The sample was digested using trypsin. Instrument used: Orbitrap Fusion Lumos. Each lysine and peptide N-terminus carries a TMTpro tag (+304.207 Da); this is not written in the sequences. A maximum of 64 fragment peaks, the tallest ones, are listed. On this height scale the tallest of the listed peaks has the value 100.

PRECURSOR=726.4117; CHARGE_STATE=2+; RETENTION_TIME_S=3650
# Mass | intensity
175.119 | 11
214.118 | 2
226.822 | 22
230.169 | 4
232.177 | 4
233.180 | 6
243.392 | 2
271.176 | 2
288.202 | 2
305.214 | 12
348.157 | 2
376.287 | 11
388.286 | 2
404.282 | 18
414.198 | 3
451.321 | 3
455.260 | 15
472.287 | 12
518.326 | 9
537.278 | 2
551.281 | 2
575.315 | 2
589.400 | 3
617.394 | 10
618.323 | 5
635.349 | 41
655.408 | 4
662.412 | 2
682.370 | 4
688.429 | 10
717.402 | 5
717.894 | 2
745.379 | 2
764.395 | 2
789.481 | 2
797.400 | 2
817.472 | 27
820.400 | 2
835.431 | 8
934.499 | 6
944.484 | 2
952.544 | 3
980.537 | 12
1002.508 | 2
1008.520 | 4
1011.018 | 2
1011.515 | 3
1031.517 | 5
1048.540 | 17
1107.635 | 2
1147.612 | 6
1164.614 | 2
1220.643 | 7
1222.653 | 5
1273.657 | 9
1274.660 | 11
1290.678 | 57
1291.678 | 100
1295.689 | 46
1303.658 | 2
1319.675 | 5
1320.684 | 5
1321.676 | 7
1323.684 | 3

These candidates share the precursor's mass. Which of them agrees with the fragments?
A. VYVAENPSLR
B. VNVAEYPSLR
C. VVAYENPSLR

The answer is VNVAEYPSLR, option B. Compare the matched b and y ions: 7 for A, 15 for B and 7 for C.

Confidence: firm
Ions assigned: 175.119 [y1], 214.118 [internal NV], 271.176 [y2-NH3], 288.202 [y2], 305.214 [tag ion], 348.157 [internal YPS], 376.287 [a1], 404.282 [b1], 414.198 [internal NVAE], 455.260 [y4-NH3], 472.287 [y4], 518.326 [b2], 589.400 [a3], 617.394 [b3], 618.323 [y5-NH3], 635.349 [y5], 688.429 [b4], 717.402 [p-H2O++], 717.894 [p-NH3++], 764.395 [y6], 789.481 [a5], 817.472 [b5], 835.431 [y7], 934.499 [y8], 952.544 [a6], 980.537 [b6], 1031.517 [y9-NH3], 1048.540 [y9], 1164.614 [b8]